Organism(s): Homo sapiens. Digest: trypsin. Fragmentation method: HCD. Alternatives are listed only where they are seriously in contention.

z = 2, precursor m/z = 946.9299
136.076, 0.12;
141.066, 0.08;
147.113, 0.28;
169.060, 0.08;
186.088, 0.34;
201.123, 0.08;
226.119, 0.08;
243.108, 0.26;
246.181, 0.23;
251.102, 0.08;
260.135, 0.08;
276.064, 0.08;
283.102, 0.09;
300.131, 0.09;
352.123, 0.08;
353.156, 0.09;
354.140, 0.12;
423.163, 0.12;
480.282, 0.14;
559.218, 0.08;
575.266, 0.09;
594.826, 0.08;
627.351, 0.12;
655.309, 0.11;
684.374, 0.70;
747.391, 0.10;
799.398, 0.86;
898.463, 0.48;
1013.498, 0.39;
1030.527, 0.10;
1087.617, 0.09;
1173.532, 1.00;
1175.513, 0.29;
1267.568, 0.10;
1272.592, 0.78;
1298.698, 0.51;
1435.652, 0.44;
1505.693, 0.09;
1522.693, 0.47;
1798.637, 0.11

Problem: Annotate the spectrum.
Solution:
147.113,y1
246.181,y2
480.282,y4
627.351,y5
684.374,y6
799.398,y7
898.463,y8
1013.498,y9
1173.532,y10
1272.592,y11
1435.652,y12
1522.693,y13
186.088,b2
243.108,b3
169.060,b2-NH3
353.156,b4-H2O
354.140,b4-NH3
251.102,int(SY)
276.064,int(C(cam)D)
300.131,int(NGQ)
136.076,Y immonium

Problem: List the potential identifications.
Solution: ANGQSYVC(cam)DVN(deam)GFSFVK (0.99)